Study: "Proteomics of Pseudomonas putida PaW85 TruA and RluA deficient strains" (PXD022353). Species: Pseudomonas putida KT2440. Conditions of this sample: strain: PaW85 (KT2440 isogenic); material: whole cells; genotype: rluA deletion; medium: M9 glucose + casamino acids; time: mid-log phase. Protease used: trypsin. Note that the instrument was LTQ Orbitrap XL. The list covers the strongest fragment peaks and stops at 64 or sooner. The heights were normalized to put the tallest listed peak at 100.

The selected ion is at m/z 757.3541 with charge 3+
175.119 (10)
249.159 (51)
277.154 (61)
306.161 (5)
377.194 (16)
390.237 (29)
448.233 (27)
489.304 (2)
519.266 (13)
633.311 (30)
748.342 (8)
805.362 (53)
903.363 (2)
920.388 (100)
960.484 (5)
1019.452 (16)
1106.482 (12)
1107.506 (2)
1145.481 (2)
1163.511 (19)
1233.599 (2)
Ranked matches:
1. YLLVDGQGNFGSVDGDNAAAMR	firm
PTMs: none
Monoisotopic mass: 2269.0433 Da
Precursor error: -1.3 ppm
Matched intensity: 99%
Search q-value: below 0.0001
Species: Pseudomonas putida
Observed mass: 2269.040 Da
Ions assigned: y1 (175.119); a2 (249.159); b2 (277.154); y2 (306.161); y3 (377.194); b3 (390.237); y4 (448.233); b4 (489.304); y5 (519.266); y6 (633.311); y7 (748.342); y8 (805.362); y9-17 (903.363); y9 (920.388); b9 (960.484); y10 (1019.452); y11 (1106.482); y12-18 (1145.481); y12 (1163.511); b12-18 (1233.599)